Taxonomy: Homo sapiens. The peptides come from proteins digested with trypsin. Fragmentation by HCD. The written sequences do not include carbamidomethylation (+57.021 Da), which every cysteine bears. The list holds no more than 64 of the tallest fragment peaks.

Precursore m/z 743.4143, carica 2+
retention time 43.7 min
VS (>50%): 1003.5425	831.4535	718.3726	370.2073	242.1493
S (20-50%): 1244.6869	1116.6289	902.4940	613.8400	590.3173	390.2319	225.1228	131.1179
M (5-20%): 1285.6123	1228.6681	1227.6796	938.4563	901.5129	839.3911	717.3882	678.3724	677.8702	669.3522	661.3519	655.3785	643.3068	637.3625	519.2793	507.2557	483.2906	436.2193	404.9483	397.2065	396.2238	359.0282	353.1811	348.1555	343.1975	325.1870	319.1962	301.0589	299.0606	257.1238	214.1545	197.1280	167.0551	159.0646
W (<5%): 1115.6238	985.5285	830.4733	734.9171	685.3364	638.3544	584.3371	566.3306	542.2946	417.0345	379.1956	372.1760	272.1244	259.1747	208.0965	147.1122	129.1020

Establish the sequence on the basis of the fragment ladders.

The neutral mass is 1484.814 Da for the 2+ precursor at m/z 743.4143.

With water plus a proton (19.018) as the starting point, the y ladder from the C-terminus reads:
y1 147.1122: +128.0944 = K
y3 319.1962: +172.0840 = possibly A + T (order not shown)
y4 390.2319: +71.0357 = A
y5 519.2793: +129.0474 = a gap consistent with E
y6 590.3173: +71.0380 = A
y7 661.3519: +71.0346 = A
y8 718.3726: +57.0207 = G
y9 831.4535: +113.0809 = L/I
y10 902.4940: +71.0405 = A
y11 1003.5425: +101.0485 = T
y12 1116.6289: +113.0864 = L/I
y13 1244.6869: +128.0580 = Q
Intact peptide (MH+) less the final y ion: 241.13 = possibly L/I + Q (order not shown)

The b ions, taken from the N-terminus, build up from a proton (1.007):
b2 242.1493: +241.1420 = possibly L/I + Q (order not shown)
b3 370.2073: +128.0580 = Q
b4 483.2906: +113.0833 = L/I
b5 584.3371: +101.0465 = T
b6 655.3785: +71.0414 = A

Result: [241.1420 Da]QLTALGAA[129.0474 Da]A[172.0840 Da]K, incomplete where a mass is shown. Mass does not tell L from I, so L stands for either.

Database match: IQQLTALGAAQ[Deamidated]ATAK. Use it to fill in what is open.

IQ weighs 241.143, for the gap of 241.1420.
Q[Deamidated] weighs 129.043, for the gap of 129.0474.
TA weighs 172.085, for the gap of 172.0840.
Peptide mass: 1484.820 Da (calculated).

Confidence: almost certain
Fragment ions: y1-H2O (129.1020), y1 (147.1122), a2 (214.1545), b2-NH3 (225.1228), b2 (242.1493), internal QQ (257.1238), internal AAQ[Deamidated] (272.1244), y3 (319.1962), internal QLT-H2O (325.1870), internal QLT (343.1975), b3-NH3 (353.1811), b3 (370.2073), y4 (390.2319), b4 (483.2906), y5 (519.2793), b5-H2O (566.3306), b5 (584.3371), y6 (590.3173), y13-H2O^2 (613.8400), b6-H2O (637.3625), b6-NH3 (638.3544), b6 (655.3785), y7 (661.3519), y14-H2O^2 (677.8702), y14-NH3^2 (678.3724), y8 (718.3726), prec-NH3^2 (734.9171), y9 (831.4535), y10 (902.4940), y11-H2O (985.5285), y11 (1003.5425), y12 (1116.6289), y13-NH3 (1227.6796), y13 (1244.6869)